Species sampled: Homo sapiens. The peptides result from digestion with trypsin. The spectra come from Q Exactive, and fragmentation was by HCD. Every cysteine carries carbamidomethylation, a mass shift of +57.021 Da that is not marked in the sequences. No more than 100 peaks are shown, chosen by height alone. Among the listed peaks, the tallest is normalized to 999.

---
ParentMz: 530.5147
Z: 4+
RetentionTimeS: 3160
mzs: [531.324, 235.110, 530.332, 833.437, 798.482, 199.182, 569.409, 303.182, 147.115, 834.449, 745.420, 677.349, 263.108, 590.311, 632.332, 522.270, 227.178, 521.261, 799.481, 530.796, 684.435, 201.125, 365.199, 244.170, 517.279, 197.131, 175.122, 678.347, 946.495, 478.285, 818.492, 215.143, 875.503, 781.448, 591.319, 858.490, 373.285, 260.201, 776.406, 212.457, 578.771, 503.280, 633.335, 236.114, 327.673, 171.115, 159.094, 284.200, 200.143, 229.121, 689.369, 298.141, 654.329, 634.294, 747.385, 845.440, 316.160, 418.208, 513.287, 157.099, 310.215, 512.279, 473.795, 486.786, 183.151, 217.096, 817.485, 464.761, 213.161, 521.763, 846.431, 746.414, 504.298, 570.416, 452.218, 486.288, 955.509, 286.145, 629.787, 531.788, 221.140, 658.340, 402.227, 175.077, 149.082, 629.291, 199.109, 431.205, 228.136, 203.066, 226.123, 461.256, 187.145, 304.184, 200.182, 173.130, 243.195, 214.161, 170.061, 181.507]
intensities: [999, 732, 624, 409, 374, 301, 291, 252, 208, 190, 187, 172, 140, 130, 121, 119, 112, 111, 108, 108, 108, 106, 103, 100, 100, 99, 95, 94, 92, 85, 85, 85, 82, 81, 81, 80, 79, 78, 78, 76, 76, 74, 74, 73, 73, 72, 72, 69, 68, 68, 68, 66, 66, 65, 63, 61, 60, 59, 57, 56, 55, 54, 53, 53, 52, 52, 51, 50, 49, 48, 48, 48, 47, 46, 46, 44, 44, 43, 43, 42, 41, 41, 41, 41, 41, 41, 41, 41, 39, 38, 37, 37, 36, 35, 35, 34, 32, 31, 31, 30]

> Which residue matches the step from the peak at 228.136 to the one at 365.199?
The separation is 137.063, consistent with histidine (H) at residue mass 137.059.

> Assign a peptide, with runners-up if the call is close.
NIHLWTPTDGGSWHVDQR (0.99)

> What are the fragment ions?
W immonium at 159.094, y1+ at 175.122, a2+ at 200.143, b2+ at 228.136, y2+ at 303.182, y2+ 13C at 304.184, y5++ at 327.673, b3+ at 365.199, y3+ at 418.208, y12+++ at 452.218, b4-NH3+ at 461.256, b4+ at 478.285, y4+ at 517.279, y9++ at 521.261, y9++ 13C at 521.763, y10++ at 578.771, y11++ at 629.291, y11++ 13C at 629.787, y5+ at 654.329, b7-NH3+ at 845.440, b8-NH3+ at 946.495

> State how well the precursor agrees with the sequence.
Referenced to the computed m/z of 530.5081, the error is +12.5 ppm.

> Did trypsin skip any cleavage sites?
Zero.

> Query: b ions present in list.
b2, b3 and b4.

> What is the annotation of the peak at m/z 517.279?
You are looking at y4+ at m/z 517.279, which corresponds to the last 4 residues (VDQR), charge 1+.